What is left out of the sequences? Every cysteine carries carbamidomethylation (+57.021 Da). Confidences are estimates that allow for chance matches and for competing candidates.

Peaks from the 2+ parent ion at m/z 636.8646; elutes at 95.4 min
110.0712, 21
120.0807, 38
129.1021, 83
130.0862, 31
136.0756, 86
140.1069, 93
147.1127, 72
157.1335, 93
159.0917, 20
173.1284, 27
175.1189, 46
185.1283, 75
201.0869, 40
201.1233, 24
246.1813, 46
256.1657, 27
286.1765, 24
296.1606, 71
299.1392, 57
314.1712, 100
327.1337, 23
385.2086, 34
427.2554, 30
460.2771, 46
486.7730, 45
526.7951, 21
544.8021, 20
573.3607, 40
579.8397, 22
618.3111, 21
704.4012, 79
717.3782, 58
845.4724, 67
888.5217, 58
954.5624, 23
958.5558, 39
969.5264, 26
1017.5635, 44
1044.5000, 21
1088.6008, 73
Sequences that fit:
1. ALAEK(prop)MLK(prop)EK (probable, 90%)
Modifications: propionylation on K5 and propionylation on K8; Elemental formula: C57H101N13O17S; Precursor mass error: -1.0 ppm; Bonds covered: 7 of 9; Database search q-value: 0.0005; From protein: Plectin (PLEC, Q15149); Location: 2443-2452; Neutral mass: 1271.715 Da
Annotation: 129.1021 [y1-18], 130.0862 [y1-17], 147.1127 [y1], 157.1335 [a2], 185.1283 [b2], 256.1657 [b3], 296.1606 [internal-LAE-18], 314.1712 [internal-LAE], 385.2086 [b4], 427.2554 [internal-LK(prop)E], 460.2771 [y3], 544.8021 [y8^2], 573.3607 [y4], 704.4012 [y5], 888.5217 [y6], 1017.5635 [y7], 1088.6008 [y8]

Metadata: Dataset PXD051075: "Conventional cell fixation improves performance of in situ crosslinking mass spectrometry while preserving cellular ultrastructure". The study covers Escherichia coli and Homo sapiens. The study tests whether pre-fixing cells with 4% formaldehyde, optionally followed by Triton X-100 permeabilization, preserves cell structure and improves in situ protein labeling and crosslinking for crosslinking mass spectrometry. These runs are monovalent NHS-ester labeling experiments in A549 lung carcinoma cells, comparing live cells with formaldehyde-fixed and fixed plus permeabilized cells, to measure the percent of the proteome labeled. Recorded for this sample: strain: A549; material: cells; treatment: 4% formaldehyde fixation; dose: 1 mM labeling reagent; time: 30 min labeling; medium: Ham's F-12K with 10% FBS. Protease used: trypsin. Instrument used: Orbitrap Eclipse. Fragmentation used: HCD.